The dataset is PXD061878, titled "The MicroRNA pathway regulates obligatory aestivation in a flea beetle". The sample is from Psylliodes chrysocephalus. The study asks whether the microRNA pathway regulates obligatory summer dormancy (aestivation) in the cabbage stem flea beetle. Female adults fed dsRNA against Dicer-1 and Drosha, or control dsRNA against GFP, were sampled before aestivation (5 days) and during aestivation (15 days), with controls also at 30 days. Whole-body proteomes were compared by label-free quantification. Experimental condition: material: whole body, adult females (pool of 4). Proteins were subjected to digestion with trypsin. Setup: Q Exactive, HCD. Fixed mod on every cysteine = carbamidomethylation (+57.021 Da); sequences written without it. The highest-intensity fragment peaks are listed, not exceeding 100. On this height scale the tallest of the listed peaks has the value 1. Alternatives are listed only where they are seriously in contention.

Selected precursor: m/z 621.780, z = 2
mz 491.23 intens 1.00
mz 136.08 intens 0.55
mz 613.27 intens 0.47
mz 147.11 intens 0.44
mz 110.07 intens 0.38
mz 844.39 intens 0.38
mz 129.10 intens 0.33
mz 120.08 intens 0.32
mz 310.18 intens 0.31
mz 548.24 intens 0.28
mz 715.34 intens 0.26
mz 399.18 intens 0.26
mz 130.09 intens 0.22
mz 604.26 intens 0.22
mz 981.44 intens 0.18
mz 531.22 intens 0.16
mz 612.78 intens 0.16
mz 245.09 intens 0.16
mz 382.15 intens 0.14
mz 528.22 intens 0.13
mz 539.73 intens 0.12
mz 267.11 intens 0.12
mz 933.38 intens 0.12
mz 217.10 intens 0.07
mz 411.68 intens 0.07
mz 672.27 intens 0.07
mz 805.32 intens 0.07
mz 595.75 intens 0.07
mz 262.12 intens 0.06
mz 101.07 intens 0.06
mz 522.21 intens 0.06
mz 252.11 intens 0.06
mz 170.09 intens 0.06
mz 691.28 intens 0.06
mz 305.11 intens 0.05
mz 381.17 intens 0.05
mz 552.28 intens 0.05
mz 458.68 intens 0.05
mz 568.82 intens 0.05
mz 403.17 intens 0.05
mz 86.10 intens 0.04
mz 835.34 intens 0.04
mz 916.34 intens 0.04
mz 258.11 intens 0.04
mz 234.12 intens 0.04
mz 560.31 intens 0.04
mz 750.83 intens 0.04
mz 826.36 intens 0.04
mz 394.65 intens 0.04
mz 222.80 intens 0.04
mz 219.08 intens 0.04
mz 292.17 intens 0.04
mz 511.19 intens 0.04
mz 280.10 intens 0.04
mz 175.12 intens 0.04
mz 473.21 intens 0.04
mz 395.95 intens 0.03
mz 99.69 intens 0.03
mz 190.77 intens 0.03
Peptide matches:
1. FNHEYNQYK (99%)
Chemical formula: C57H75N15O17
Theoretical neutral mass: 1241.5465 Da
Explained intensity: 84%
Bonds covered: 8 of 8
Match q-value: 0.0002
Protein match: MICOS complex subunit (PSYICH_LOCUS14930, A0A9P0GNQ3)
Residues: 81-89
Species: Psylliodes chrysocephalus
Measured neutral mass: 1241.545 Da
Ions assigned:
y7++: 491.23
imm(Y): 136.08
precursor-NH3++: 613.27
y1: 147.11
imm(H): 110.07
y6: 844.39
y1-H2O: 129.10
imm(F): 120.08
y2: 310.18
y8++: 548.24
y5: 715.34
b3: 399.18
y1-NH3: 130.09
y7: 981.44
precursor-H2O++: 612.78
b2-NH3: 245.09
b3-NH3: 382.15
b4: 528.22
b8-H2O++: 539.73
internal HE: 267.11
b7: 933.38
b6: 805.32
b2: 262.12
imm(Q): 101.07
internal NH: 252.11
b5: 691.28
b3-H2O: 381.17
y4: 552.28
b7-NH3++: 458.68
b6++: 403.17
b7-NH3: 916.34
a2: 234.12
y6-H2O: 826.36
b6-NH3++: 394.65
y2-H2O: 292.17
b4-NH3: 511.19